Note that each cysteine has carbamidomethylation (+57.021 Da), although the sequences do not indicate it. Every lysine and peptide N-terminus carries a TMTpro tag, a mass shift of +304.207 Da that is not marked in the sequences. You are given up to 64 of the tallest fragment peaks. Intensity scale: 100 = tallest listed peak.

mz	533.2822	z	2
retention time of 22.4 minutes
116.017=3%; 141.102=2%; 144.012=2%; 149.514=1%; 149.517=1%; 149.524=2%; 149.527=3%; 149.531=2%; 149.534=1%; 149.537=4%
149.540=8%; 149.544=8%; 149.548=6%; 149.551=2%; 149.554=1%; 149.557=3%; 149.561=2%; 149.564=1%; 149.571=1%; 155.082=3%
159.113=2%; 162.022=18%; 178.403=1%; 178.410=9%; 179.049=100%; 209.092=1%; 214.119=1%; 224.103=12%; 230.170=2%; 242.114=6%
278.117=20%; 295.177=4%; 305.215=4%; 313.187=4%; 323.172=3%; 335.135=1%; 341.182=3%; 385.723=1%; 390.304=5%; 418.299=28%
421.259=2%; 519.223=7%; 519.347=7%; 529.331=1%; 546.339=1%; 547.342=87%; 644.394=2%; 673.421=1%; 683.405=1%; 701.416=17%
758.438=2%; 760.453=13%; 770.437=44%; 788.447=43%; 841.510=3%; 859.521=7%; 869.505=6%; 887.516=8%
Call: LEPGSVC
Confidence: near certain, 99%
Chemical formula: C39[13C]7H77N9[15N]2O15S
Theoretical neutral mass: 1064.5497 Da
Precursor error: +0.2 ppm
Share of listed intensity explained: 79%
Backbone bonds with an ion: 6 of 6
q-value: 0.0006
From protein: Alcohol dehydrogenase class-3 (ADH5, P11766)
Location: 189-195
Protein's organism: Homo sapiens
Precursor neutral mass: 1064.550 Da
Residues the ladder does not order: none
Peak annotations:
155.082 int. PG
179.049 y1
224.103 int. PGS-H2O
242.114 int. PGS
278.117 y2
305.215 intact tag
341.182 int. PGSV
390.304 a1
418.299 b1
519.223 y5
519.347 a2
529.331 b2-H2O
547.342 b2
644.394 b3
673.421 a4
683.405 b4-H2O
701.416 b4
760.453 a5
770.437 b5-H2O
788.447 b5
859.521 a6
869.505 b6-H2O
887.516 b6

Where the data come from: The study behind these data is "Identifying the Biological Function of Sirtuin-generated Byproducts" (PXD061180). The biological source of the sample is Homo sapiens. Enzyme used for proteolysis: trypsin. Instrument used: Orbitrap Fusion Lumos. Fragmentation used: HCD.